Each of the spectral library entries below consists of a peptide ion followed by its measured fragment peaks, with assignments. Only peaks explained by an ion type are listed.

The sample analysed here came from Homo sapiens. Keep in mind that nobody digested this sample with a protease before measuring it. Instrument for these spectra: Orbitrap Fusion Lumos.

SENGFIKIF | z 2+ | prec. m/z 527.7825
120.081/4785 (immonium F);
166.086/6845 (y1+);
189.087/9394 (a2+);
205.097/569 (internal GF);
217.081/8871 (b2+);
242.186/3125 (internal IK);
279.170/2081 (y2+);
319.139/3933 (internal NGF);
388.145/742 (b4+);
389.254/769 (y3-H2O+);
407.264/5571 (y3+);
419.744/762 (y7++);
432.222/2008 (internal NGFI);
502.340/1134 (y4-H2O+);
507.215/728 (a5+);
518.186/835 (b5-NH3+);
520.348/5253 (y4+);
535.214/1759 (b5+);
620.305/737 (a6+);
630.287/1139 (b6-H2O+);
631.274/2231 (b6-NH3+);
648.298/2178 (b6+);
667.420/1067 (y5+);
724.437/2407 (y6+);
776.391/944 (b7+);
821.456/1656 (y7-NH3+);
838.478/9999 (y7+);
871.467/1482 (b8-H2O+);
872.456/1202 (b8-NH3+);
889.478/4677 (b8+)
Certainty: 0.99

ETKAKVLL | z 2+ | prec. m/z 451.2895
132.102/2492 (y1+);
203.103/652 (a2+);
213.087/515 (b2-H2O+);
227.175/380 (y2-H2O+);
231.097/318 (b2+);
245.186/2726 (y2+);
299.207/387 (internal AKV);
412.219/1445 (b4-H2O+);
412.291/654 (internal AKVL);
427.301/585 (internal KAKV);
472.346/637 (y4+);
540.313/1712 (b5-H2O+);
543.386/2292 (y5+);
639.382/5657 (b6-H2O+);
654.453/781 (y6-NH3+);
657.392/952 (b6+);
671.484/2993 (y6+);
742.479/806 (a7+);
752.466/9999 (b7-H2O+);
770.473/2936 (b7+);
772.531/2866 (y7+)
Certainty: 0.99